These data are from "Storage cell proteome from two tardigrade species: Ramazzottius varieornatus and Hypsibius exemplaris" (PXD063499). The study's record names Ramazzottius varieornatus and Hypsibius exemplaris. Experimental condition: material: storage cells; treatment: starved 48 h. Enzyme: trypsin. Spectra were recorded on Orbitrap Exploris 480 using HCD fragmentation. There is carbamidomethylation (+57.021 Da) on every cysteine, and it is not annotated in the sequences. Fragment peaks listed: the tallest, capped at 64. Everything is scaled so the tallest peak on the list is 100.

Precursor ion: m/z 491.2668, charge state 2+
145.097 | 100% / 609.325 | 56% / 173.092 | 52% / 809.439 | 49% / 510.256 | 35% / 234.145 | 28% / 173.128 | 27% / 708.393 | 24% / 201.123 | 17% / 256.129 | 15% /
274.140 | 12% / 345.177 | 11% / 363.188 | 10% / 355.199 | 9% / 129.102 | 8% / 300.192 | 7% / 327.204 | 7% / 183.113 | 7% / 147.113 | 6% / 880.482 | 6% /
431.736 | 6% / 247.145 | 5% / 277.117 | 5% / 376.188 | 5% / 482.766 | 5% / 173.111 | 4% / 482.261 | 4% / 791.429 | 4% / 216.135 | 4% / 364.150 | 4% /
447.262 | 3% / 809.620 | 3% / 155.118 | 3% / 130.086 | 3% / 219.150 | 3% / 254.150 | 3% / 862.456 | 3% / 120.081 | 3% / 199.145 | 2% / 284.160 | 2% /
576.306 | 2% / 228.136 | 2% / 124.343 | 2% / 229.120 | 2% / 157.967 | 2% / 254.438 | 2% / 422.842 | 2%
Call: TATVVFESK (secure, 99%)
Modifications: none; Molecular formula: C44H72N10O15; Calculated monoisotopic mass: 980.5179 Da; Intensity explained: 93%; Bonds covered: 8 of 8; Species: Hypsibius exemplaris
Identified fragments: 120.081 (imm(F)) | 129.102 (y1-H2O) | 130.086 (y1-NH3) | 145.097 (a2) | 147.113 (y1) | 173.092 (b2) | 173.128 (int TV-CO) | 183.113 (int TV-H2O) | 199.145 (int VV) | 201.123 (int TV) | 216.135 (y2-H2O) | 219.150 (int VF-CO) | 234.145 (y2) | 247.145 (int VF) | 256.129 (b3-H2O) | 274.140 (b3) | 277.117 (int FE) | 300.192 (int TVV) | 345.177 (y3-H2O) | 355.199 (b4-H2O) | 363.188 (y3) | 364.150 (int FES) | 376.188 (int VFE) | 431.736 (y8-H2O 2+) | 447.262 (int TVVF) | 482.261 (parent-H2O 2+) | 482.766 (parent-H2O 2+ isotope) | 510.256 (y4) | 609.325 (y5) | 708.393 (y6) | 791.429 (y7-H2O) | 809.439 (y7) | 880.482 (y8)